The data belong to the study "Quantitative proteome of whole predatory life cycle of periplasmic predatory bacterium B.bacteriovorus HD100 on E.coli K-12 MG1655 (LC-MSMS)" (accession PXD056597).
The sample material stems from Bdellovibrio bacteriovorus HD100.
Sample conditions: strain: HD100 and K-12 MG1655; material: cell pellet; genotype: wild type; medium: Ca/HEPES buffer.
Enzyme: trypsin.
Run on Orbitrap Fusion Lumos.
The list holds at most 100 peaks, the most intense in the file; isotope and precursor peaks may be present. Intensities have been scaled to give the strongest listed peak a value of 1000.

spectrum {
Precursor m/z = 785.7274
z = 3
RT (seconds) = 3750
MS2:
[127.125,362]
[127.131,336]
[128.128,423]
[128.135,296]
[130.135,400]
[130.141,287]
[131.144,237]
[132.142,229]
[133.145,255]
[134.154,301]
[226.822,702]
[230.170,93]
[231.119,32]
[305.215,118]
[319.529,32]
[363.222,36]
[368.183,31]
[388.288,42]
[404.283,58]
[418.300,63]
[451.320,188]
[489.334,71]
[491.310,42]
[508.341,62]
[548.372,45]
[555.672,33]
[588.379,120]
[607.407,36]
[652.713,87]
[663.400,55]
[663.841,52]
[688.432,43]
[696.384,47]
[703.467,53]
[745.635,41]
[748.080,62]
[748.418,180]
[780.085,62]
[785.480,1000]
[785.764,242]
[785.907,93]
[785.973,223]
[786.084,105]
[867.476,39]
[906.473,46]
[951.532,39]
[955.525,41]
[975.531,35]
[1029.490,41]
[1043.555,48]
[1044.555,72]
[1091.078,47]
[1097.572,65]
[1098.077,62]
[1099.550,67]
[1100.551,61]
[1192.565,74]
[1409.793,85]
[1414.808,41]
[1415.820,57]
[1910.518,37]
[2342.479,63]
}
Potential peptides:
- (tmtpro)-YLDSMDAWNTEHHK(tmtpro) [0.90]
Calculated monoisotopic mass: 2354.1611 Da | Mass error: -0.3 ppm | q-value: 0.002 | Source protein: Oligoribonuclease (Bd1346, Q6MNB4) | Location: 49-62
Ion assignments:
127.125: reporter ion
127.131: reporter ion
128.128: reporter ion
128.135: reporter ion
130.135: reporter ion
130.141: reporter ion
131.144: reporter ion
132.142: reporter ion
133.145: reporter ion
134.154: reporter ion
305.215: cleaved tag
363.222: y3(2+)
451.320: y1
588.379: y2
663.841: y8(2+)
696.384: b3
955.525: y5
1029.490: b6